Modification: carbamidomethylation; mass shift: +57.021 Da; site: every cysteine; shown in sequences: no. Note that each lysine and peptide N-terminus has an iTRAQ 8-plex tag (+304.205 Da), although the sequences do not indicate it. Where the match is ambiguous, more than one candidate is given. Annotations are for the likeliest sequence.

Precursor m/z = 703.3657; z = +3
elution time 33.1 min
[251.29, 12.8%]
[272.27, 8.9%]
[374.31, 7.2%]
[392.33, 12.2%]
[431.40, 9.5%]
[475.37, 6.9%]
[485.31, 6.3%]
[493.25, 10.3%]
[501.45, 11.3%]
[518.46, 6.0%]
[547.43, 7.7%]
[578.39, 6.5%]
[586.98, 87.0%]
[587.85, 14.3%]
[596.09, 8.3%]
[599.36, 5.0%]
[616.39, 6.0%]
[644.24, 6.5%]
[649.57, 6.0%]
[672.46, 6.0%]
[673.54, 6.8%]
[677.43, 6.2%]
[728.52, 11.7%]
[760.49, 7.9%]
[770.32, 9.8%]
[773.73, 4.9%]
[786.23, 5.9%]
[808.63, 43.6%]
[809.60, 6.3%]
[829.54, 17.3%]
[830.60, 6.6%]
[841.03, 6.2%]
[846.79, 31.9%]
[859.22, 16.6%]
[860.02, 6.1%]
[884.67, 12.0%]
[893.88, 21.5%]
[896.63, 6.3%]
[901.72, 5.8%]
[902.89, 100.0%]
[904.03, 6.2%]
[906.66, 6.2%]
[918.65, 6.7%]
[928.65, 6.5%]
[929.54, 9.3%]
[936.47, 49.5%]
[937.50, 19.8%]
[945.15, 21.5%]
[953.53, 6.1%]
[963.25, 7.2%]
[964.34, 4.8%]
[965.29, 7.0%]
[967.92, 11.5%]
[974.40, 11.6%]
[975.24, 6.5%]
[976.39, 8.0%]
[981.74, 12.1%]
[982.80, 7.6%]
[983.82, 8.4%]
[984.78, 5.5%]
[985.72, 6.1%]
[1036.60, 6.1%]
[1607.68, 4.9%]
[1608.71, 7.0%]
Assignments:
- y4, 501.45
- y4²⁺, 251.29
- y5, 616.39
- y7, 846.79
- y10²⁺, 586.98
- y11²⁺, 644.24
- y15²⁺, 808.63
- y16²⁺, 859.22
- b1, 392.33
- b2, 493.25
- b4, 677.43
- b7, 936.47
- b8²⁺, 518.46
- b13, 1607.68
- b16²⁺, 967.92
- y5-NH3, 599.36
- y6-NH3, 728.52
- y7-NH3, 829.54
- b2-H2O, 475.37
- y7-NH3 isotope, 830.60
- b7 isotope, 937.50
Assignment: STPSSGDVQVTEDAVRR (very high)
Modified residues: only the fixed ones
Molecular formula: C79[13C]7H146N27[15N]O33
Calculated mass: 2107.0812 Da
Mass error: -2.8 ppm
Intensity explained: 47%
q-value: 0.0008
Measured neutral mass: 2107.075 Da

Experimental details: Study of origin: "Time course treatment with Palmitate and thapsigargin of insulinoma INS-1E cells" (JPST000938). The sample was sourced from Rattus rattus. Recorded for this sample: material: INS-1E insulinoma cells; strain: INS-1E. Protease: trypsin. MS2 spectra: CID, acquired on LTQ Orbitrap Velos. MS2 resolution: low (0.5 m/z tolerance).